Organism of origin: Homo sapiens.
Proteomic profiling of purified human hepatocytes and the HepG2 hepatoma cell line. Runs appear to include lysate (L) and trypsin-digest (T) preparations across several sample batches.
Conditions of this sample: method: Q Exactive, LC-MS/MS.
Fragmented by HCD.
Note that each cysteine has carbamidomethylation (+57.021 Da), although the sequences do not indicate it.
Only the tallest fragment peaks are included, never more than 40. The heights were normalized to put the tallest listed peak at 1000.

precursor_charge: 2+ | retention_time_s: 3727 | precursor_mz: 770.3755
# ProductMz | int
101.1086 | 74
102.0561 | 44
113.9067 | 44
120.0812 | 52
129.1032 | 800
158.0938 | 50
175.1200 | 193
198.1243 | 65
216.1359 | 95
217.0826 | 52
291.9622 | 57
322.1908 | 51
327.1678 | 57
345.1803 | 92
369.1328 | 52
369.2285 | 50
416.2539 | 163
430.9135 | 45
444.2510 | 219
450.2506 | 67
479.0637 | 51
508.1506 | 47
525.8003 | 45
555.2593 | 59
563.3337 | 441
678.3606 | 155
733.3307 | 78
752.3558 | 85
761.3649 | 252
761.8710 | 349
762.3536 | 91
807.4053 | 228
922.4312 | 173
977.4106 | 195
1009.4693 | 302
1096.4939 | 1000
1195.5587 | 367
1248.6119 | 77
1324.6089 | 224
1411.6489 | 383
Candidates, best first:
  KSEVSSDEDIQFR, probability 99%
Elemental formula: C64H102N18O26; Calculated mass: 1538.7213 Da; Precursor mass error: +9.9 ppm; Explained intensity: 78%; Backbone bonds with an ion: 12 of 12; Precursor neutral mass: 1538.736 Da; Residues the ladder does not order: none
Peaks accounted for: 101.1086 a1 | 102.0561 E immonium | 120.0812 F immonium | 158.0938 y1-NH3 | 175.1200 y1 | 198.1243 b2-H2O | 216.1359 b2 | 217.0826 int. SE | 322.1908 y2 | 327.1678 b3-H2O | 345.1803 b3 | 416.2539 a4 | 444.2510 b4 | 450.2506 y3 | 563.3337 y4 | 678.3606 y5 | 733.3307 b7 | 761.3649 p-H2O++ | 761.8710 p-NH3++ | 807.4053 y6 | 922.4312 y7 | 977.4106 b9 | 1009.4693 y8 | 1096.4939 y9 | 1195.5587 y10 | 1324.6089 y11 | 1411.6489 y12